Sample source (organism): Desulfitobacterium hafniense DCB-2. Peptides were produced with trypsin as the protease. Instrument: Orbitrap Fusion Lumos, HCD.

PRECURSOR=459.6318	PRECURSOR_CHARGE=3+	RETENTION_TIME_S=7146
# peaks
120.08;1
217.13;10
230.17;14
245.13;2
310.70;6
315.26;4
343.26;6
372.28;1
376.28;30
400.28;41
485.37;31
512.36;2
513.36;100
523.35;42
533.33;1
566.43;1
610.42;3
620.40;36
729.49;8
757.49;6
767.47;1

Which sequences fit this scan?
(tmt)-LGLPFPFK(tmt) (0.99)

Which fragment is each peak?
120.08 immonium F, 217.13 int PF-CO, 230.17 intact tag, 245.13 int PF, 310.70 y3^2, 315.26 a1, 343.26 b1, 372.28 a2, 376.28 y1, 400.28 b2, 485.37 a3, 513.36 b3, 523.35 y2, 610.42 b4, 620.40 y3, 729.49 a5, 757.49 b5, 767.47 y4